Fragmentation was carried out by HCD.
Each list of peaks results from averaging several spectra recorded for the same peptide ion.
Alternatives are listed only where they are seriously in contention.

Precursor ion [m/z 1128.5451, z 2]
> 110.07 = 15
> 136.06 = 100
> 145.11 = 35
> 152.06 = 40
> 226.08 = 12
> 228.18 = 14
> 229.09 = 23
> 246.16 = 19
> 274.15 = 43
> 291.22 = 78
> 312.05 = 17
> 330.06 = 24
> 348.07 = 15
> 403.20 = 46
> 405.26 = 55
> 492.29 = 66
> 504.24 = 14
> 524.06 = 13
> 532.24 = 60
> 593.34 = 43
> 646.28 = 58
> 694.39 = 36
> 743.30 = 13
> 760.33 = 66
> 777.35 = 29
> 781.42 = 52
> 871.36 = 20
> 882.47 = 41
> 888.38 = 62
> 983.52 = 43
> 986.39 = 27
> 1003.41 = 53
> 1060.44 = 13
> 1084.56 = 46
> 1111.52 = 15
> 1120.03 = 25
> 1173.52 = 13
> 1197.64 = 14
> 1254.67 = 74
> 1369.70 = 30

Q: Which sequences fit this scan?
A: [+144.1021]-EEENNQNGLTTTSTTSNK[+144.1021]
Certainty: 99%

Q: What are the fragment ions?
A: 291.22 (y1), 405.26 (y2), 492.29 (y3), 593.34 (y4), 694.39 (y5), 781.42 (y6), 882.47 (y7), 983.52 (y8), 1084.56 (y9), 1197.64 (y10), 1254.67 (y11), 274.15 (b1), 403.20 (b2), 532.24 (b3), 646.28 (b4), 760.33 (b5), 888.38 (b6), 743.30 (b5-17), 871.36 (b6-17), 246.16 (a1), 504.24 (a3), 1120.03 (prec-17^2), 229.09 (int(NN)), 145.11 (intact tag)

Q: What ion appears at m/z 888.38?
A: The signal at m/z 888.38 is annotated b6: the first 6 residues (EEENNQ), charge 1+.

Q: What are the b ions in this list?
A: b1, b2, b3, b4, b5 and b6.

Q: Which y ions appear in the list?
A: y1, y2, y3, y4, y5, y6, y7, y8, y9, y10 and y11.